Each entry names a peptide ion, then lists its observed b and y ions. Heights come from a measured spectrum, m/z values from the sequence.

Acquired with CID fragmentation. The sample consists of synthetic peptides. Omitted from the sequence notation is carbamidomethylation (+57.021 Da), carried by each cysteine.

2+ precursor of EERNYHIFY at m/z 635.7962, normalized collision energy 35
182.081 1 y1
259.092 1 b2
265.122 1 b4²⁺
329.150 28 y2
415.183 47 b6²⁺
415.194 47 b3
442.234 3 y3
471.725 89 b7²⁺
506.754 4 y7²⁺
529.237 1 b4
545.259 100 b8²⁺
571.275 8 y8²⁺
579.293 4 y4
692.300 6 b5
742.356 1 y5
829.359 26 b6
856.399 1 y6
942.443 37 b7
1012.500 1 y7
1089.511 1 b8
1141.542 1 y8

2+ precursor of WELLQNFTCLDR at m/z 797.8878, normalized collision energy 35
290.146 7 y2
316.129 33 b2
403.230 12 y3
429.213 36 b3
527.243 5 y8²⁺
542.297 19 b4
563.261 33 y4
583.785 1 y9²⁺
640.327 28 y10²⁺
664.308 62 y5
670.356 18 b5
704.848 1 y11²⁺
784.399 7 b6
811.377 32 y6
925.420 91 y7
931.467 12 b7
1032.515 8 b8
1053.478 100 y8
1166.562 58 y9
1192.546 5 b9
1279.646 58 y10
1305.630 7 b10
1408.689 2 y11
1420.657 14 b11

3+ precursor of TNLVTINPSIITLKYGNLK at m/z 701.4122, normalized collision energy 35
216.098 8 b2
216.134 8 y4²⁺
260.197 1 y2
329.182 17 b3
374.240 1 y3
418.255 1 y7²⁺
428.250 9 b4
431.261 1 y4
468.779 1 y8²⁺
525.321 2 y9²⁺
529.298 5 b5
581.863 2 y10²⁺
594.325 3 y5
625.379 2 y11²⁺
642.382 4 b6
673.906 15 y12²⁺
722.420 2 y6
730.927 18 y13²⁺
756.425 1 b7
787.469 30 y14²⁺
835.504 2 y7
836.488 2 b15²⁺
837.993 100 y15²⁺
853.478 2 b8
864.998 3 b16²⁺
887.527 96 y16²⁺
922.020 3 b17²⁺
936.551 3 y8
940.510 2 b9
978.562 4 b18²⁺
1001.091 1 y18²⁺
1049.635 1 y9
1053.594 1 b10
1162.719 1 y10
1166.678 1 b11
1346.804 1 y12
1460.847 1 y13

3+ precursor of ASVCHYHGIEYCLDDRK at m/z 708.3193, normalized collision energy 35
209.624 1 y3²⁺
258.145 9 b3
267.138 1 y4²⁺
278.121 1 b5²⁺
303.214 40 y2
323.680 2 y5²⁺
403.695 10 y6²⁺
418.175 49 b4
418.241 49 y3
428.182 8 b7²⁺
456.693 28 b8²⁺
485.227 24 y7²⁺
513.235 31 b9²⁺
533.268 26 y4
549.748 12 y8²⁺
555.234 13 b5
577.756 60 b10²⁺
606.290 13 y9²⁺
634.801 45 y10²⁺
646.352 37 y5
659.288 40 b11²⁺
703.330 8 y11²⁺
718.298 8 b6
739.303 18 b12²⁺
784.862 41 y12²⁺
795.845 12 b13²⁺
806.383 29 y6
853.359 100 b14²⁺
853.391 100 y13²⁺
855.357 41 b7
910.872 65 b15²⁺
912.378 26 b8
933.406 66 y14²⁺
969.446 41 y7
988.923 8 b16²⁺
1025.462 12 b9
1026.457 9 y16²⁺
1098.488 28 y8
1154.505 13 b10
1211.573 1 y9
1268.594 4 y10
1317.568 5 b11
1405.653 2 y11
1568.716 1 y12
1705.710 1 b14
1705.775 1 y13

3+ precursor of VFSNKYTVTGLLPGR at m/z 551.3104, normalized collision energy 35
165.100 1 y3²⁺
175.119 3 y1
221.642 2 y4²⁺
232.140 1 y2
247.144 10 b2
306.695 2 y6²⁺
329.193 100 y3
334.176 2 b3
357.219 24 y7²⁺
370.192 1 b6²⁺
406.753 3 y8²⁺
420.716 4 b7²⁺
442.277 63 y4
448.219 3 b4
457.277 2 y9²⁺
470.250 12 b8²⁺
520.774 28 b9²⁺
549.285 1 b10²⁺
555.361 3 y5
576.314 4 b5
602.856 3 y11²⁺
605.827 54 b11²⁺
612.383 54 y6
659.878 4 y12²⁺
662.369 73 b12²⁺
703.394 56 y13²⁺
710.895 2 b13²⁺
713.430 27 y7
739.377 4 b6
739.406 4 b14²⁺
776.928 19 y14²⁺
812.499 1 y8
840.425 8 b7
913.547 1 y9
939.493 22 b8
1040.541 2 b9
1097.563 3 b10
1210.647 3 b11
1323.731 1 b12

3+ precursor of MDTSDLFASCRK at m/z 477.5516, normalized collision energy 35
147.113 1 y1
152.111 1 y2²⁺
232.126 1 y3²⁺
247.075 13 b2
275.642 1 y4²⁺
303.214 1 y2
311.160 1 y5²⁺
348.122 3 b3
384.695 1 y6²⁺
435.154 1 b4
441.237 7 y7²⁺
463.245 2 y3
498.750 4 y8²⁺
542.266 14 y9²⁺
550.181 2 b5
550.277 2 y4
592.790 73 y10²⁺
621.314 1 y5
642.771 9 b11²⁺
650.304 100 y11²⁺
663.265 1 b6
768.382 1 y6
810.334 1 b7
881.371 1 b8
881.466 1 y7
996.493 1 y8
1083.525 1 y9

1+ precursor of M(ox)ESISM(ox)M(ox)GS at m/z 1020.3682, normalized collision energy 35
310.107 10 y3
364.117 5 b3
457.142 31 y4
477.201 3 b4
544.174 100 y5
564.233 9 b5
657.258 35 y6
711.269 24 b6
744.290 70 y7
858.304 32 b7
873.333 1 y8
915.326 34 b8

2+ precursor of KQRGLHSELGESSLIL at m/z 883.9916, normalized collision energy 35
257.161 1 b2
358.270 1 y3
413.262 1 b3
445.302 1 y4
470.283 1 b4
525.296 4 b9²⁺
532.334 1 y5
583.367 5 b5
618.328 3 b11²⁺
649.354 1 y12²⁺
661.377 7 y6
705.360 10 b13²⁺
718.398 3 y7
720.426 10 b6
761.902 35 b14²⁺
807.458 2 b7
818.444 100 b15²⁺
819.944 13 y15²⁺
831.482 7 y8
936.501 6 b8
960.525 2 y9
1047.557 1 y10
1049.585 8 b9
1106.607 10 b10
1184.616 1 y11
1235.649 6 b11
1322.681 1 b12
1354.721 1 y13
1409.713 1 b13
1510.822 3 y14
1522.797 1 b14
1638.881 1 y15

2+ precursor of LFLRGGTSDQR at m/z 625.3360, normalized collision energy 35
175.119 1 y1
261.160 1 b2
294.187 1 b5²⁺
303.178 60 y2
322.698 1 b6²⁺
332.156 1 y6²⁺
373.221 1 b7²⁺
374.244 1 b3
416.737 1 b8²⁺
418.204 1 y3
474.251 1 b9²⁺
495.260 1 y9²⁺
505.237 1 y4
530.345 3 b4
538.280 1 b10²⁺
587.366 1 b5
606.284 1 y5
644.388 1 b6
663.306 1 y6
720.327 4 y7
745.436 1 b7
832.468 1 b8
876.428 1 y8
947.495 100 b9
989.512 1 y9
1075.553 2 b10
1136.581 1 y10

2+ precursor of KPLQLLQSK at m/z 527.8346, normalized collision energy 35
226.155 10 b2
234.145 15 y2
234.152 15 b4²⁺
290.694 1 b5²⁺
339.239 10 b3
347.237 1 b6²⁺
358.719 1 y6²⁺
362.203 6 y3
411.266 1 b7²⁺
415.261 2 y7²⁺
454.782 2 b8²⁺
463.787 54 y8²⁺
467.298 3 b4
475.287 15 y4
580.382 8 b5
588.372 20 y5
693.466 20 b6
716.430 33 y6
821.524 26 b7
829.514 36 y7
908.556 17 b8
926.567 100 y8

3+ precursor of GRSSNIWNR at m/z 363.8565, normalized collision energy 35
145.085 1 y2²⁺
175.119 4 y1
214.130 1 b2
238.124 18 y3²⁺
251.622 2 b5²⁺
289.162 22 y2
294.666 40 y4²⁺
301.162 1 b3
308.164 73 b6²⁺
351.688 2 y5²⁺
388.194 1 b4
395.204 1 y6²⁺
401.204 19 b7²⁺
458.225 5 b8²⁺
475.241 100 y3
502.237 18 b5
516.770 3 y8²⁺
588.325 3 y4
615.321 12 b6
702.368 1 y5
801.400 1 b7

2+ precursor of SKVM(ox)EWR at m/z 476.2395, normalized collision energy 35
175.119 23 y1
216.134 29 b2
231.623 2 b4²⁺
296.144 2 b5²⁺
315.203 21 b3
319.142 3 y4²⁺
361.198 54 y2
368.676 7 y5²⁺
389.184 8 b6²⁺
432.723 17 y6²⁺
462.238 23 b4
490.241 14 y3
591.281 30 b5
637.276 50 y4
736.345 100 y5
777.360 11 b6
864.440 1 y6